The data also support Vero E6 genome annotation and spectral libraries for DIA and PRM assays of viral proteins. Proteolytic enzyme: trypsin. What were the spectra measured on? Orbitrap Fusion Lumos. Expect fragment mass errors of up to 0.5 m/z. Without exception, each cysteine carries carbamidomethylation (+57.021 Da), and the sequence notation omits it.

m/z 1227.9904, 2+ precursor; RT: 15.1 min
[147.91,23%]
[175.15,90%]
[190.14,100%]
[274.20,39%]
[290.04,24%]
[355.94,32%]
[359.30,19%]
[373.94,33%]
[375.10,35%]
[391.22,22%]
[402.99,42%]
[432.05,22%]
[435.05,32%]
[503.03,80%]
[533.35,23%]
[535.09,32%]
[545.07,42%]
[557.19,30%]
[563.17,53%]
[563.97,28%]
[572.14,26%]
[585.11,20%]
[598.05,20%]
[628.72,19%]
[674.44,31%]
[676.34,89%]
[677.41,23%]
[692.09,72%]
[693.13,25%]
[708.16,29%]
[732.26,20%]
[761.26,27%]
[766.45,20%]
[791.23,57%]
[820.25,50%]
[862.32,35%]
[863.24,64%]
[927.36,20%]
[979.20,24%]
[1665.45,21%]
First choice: [Acetyl]-M[Oxidation]EDEEVAESWEEAADSGEIDR
Reliability: 90%
Not ruled out: none found
Mods: acetylation on the N-terminus and oxidation on M1
Formula: C99H147N25O46S
Monoisotopic mass: 2453.9653 Da
Mass error: +0.4 ppm
Neutral mass: 2453.966 Da
Residues whose order the peaks leave open: E2-E4, V6-D15, S16-E18
Ion assignments:
y1+	175.15
b1+	190.14
y2+	290.04
y3+	402.99
a4+	535.09
b4-H2O+	545.07
b4+	563.17
y5-NH3+	572.14
y6+	676.34
y6+ iso1	677.41
b5+	692.09
b5+ iso1	693.13
b6+ or y7+	791.23
y8+ or b7+	862.32